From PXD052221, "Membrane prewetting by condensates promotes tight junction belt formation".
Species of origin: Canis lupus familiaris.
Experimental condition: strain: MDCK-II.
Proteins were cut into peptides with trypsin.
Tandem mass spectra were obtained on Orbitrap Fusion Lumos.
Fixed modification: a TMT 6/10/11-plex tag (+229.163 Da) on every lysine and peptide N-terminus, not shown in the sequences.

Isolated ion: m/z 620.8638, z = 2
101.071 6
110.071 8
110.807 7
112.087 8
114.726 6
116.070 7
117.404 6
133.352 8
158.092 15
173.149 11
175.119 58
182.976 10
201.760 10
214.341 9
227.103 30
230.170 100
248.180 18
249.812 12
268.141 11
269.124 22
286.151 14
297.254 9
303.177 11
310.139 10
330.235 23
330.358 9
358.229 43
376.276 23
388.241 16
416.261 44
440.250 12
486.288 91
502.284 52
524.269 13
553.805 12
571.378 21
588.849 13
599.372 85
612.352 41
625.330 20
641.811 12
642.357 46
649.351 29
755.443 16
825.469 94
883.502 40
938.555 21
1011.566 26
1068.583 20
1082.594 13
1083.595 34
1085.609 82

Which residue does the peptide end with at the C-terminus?
Arginine, symbol R.

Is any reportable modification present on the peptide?
Modifications to report: none.

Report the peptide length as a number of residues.
Number of residues: 8.

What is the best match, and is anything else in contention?
QQLPEIQR, firm

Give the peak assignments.
immonium Q 101.071; immonium R-NH3 112.087; y1-NH3 158.092; y1 175.119; int(PE) 227.103; tag ion 230.170; y2-NH3 286.151; y2 303.177; a1 330.235; b1 358.229; y3 416.261; b2 486.288; a3 571.378; b3 599.372; prec-NH3^2+ 612.352; y5-NH3 625.330; y5 642.357; y6 755.443; b5 825.469; y7 883.502; b6 938.555

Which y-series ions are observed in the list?
y1, y2, y3, y5, y6 and y7.